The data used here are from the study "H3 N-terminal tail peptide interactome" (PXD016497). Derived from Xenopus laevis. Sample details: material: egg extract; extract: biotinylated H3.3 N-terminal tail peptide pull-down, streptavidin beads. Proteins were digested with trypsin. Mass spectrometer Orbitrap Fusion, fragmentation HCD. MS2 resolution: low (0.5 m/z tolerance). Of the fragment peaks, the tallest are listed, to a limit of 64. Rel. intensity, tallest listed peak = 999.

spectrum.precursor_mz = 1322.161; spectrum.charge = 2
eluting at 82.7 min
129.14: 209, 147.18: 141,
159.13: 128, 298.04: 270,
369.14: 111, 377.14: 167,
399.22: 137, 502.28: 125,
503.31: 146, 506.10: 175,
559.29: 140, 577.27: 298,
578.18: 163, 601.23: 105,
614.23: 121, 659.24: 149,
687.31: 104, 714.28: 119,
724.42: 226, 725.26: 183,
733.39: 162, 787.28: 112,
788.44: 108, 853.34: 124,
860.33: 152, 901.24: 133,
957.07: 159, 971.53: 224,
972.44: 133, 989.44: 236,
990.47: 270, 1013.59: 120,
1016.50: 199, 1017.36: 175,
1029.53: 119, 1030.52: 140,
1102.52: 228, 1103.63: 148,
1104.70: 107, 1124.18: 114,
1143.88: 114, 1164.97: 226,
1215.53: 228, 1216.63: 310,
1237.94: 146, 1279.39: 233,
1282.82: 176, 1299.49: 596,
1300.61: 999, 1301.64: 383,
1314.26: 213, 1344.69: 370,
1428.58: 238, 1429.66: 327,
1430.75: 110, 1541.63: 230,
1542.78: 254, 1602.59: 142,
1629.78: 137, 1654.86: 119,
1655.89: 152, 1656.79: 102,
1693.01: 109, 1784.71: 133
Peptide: TTIWTEKELLEPSVYEFAETEK
Conf.: very strong
PTMs: none
Explained intensity: 46%
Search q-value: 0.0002
Source protein: Leukotriene A-4 hydrolase (lta4h.L, Q6IP81)
Protein positions: 215-236
Organism: Xenopus laevis
Order not fixed by the main ion series: T1-I3, T5-K7, P12-V14, T20-E21
Fragment ions: 129.14 -> y(1)-18, 147.18 -> y(1), 159.13 -> Imm-W, 298.04 -> b(3)-18, 377.14 -> y(3), 502.28 -> b(4), 506.10 -> y(4), 559.29 -> y(5)-18, 577.27 -> y(5), 714.28 -> b(6)-18, 724.42 -> y(6), 853.34 -> y(7), 860.33 -> b(7), 971.53 -> b(8)-18, 989.44 -> b(8), 1016.50 -> y(8), 1102.52 -> b(9), 1103.63 -> b(9) isotope, 1164.97 -> y(19)^2+, 1215.53 -> b(10), 1299.49 -> y(11), 1344.69 -> b(11), 1428.58 -> y(12), 1541.63 -> y(13), 1542.78 -> y(13) isotope, 1654.86 -> y(14), 1655.89 -> y(14) isotope